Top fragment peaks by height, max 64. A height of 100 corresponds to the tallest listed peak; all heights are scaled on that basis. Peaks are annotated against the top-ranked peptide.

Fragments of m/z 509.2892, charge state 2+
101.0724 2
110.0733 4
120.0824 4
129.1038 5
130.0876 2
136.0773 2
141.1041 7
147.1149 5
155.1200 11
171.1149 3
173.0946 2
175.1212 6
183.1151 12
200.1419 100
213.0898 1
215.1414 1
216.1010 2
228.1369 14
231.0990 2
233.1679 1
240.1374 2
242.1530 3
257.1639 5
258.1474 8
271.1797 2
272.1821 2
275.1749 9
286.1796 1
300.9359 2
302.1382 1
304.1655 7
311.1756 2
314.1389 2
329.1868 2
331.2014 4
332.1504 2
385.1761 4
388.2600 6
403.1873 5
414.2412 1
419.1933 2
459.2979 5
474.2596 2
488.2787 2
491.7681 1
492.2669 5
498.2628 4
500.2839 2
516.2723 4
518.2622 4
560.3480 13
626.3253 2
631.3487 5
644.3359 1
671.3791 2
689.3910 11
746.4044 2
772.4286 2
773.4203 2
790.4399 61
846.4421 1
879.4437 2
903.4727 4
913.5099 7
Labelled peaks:
147.1149: y1 +K
275.1749: y2 +Q
388.2600: y3 +L
459.2979: y4 +A
560.3480: y5 +T
689.3910: y6 +E
790.4399: y7 +T
228.1369: b2 +NI
329.1868: b3 +T
129.1038: y1-H2O
130.0876: y1-NH3
257.1639: y2-H2O
258.1474: y2-NH3
671.3791: y6-H2O
772.4286: y7-H2O
773.4203: y7-NH3
311.1756: b3-H2O
200.1419: a2
500.2839: precursor-H2O++
173.0946: internal TA
213.0898: internal TE-H2O
215.1414: internal IT
231.0990: internal TE
242.1530: internal LQ
286.1796: internal TAL
302.1382: internal ETA
314.1389: internal TET-H2O
332.1504: internal TET
403.1873: internal TETA
414.2412: internal TALQ
101.0724: imm. Q
Likeliest peptide: NITETALQK (prob. 99%)
Modified residues: none
Chemical formula: C43H76N12O16
Precursor mass error: +13.4 ppm
Matched intensity: 69%
Bond coverage: 7 of 8
From protein: Type I restriction endonuclease subunit R (C122C_1857, A0A9Q3XUS9)
Protein's organism: Leuconostoc gasicomitatum
Neutral mass: 1016.564 Da
Stretches of unproven order: N1-I2

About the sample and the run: Sample conditions: material: bacterial cells; medium: meat simulation medium; time: exponential growth phase. Cleaved with trypsin. These are HCD spectra acquired on Q Exactive HF-X.